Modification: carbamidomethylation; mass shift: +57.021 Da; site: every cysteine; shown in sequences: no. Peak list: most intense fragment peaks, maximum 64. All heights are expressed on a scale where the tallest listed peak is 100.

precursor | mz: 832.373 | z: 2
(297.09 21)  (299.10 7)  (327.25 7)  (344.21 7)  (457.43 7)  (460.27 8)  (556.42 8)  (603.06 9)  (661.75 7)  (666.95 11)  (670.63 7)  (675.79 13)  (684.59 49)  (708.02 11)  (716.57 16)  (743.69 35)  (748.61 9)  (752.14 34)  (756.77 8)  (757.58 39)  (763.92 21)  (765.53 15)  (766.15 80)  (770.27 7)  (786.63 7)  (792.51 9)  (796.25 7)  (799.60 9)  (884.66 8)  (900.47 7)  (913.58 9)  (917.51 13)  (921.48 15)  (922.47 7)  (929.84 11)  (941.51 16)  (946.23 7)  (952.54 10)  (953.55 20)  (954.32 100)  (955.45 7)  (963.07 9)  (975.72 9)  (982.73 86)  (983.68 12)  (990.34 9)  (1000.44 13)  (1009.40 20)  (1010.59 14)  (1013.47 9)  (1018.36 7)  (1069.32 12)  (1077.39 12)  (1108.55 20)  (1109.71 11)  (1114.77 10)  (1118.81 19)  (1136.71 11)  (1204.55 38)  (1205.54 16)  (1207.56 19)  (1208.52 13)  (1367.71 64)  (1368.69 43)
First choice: DNNLVVHEPWYYD
Estimated confidence: 99%
Elemental formula: C77H102N18O24
Intensity explained: 42%
Bonds covered: 8 of 12
Organism: Schizosaccharomyces pombe
Precursor neutral mass: 1662.731 Da
Peak annotations: 297.09 y2 | 460.27 y3 | 1009.40 y7 | 1108.55 y8 | 1207.56 y9 | 344.21 b3 | 556.42 b5 | 792.51 b7 | 921.48 b8 | 1204.55 b10 | 603.06 b10++ | 1367.71 b11 | 684.59 b11++ | 327.25 b3-NH3 | 1000.44 b9-H2O | 766.15 b12++ or y12-H2O++ | 922.47 b8 13C | 1010.59 y7 13C | 1109.71 y8 13C | 1205.54 b10 13C | 1208.52 y9 13C | 1368.69 b11 13C

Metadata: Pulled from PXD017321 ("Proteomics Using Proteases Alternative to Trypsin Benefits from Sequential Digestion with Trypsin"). Sample source (organism): Schizosaccharomyces pombe OY26. Recorded for this sample: strain: oy26; material: whole cell lysate; extract: in-gel digest with AspN. Protease for the digest: Asp-N. MS/MS on LTQ Orbitrap Elite, fragmentation by CID. Low-resolution MS/MS; allow 0.5 m/z on fragment masses.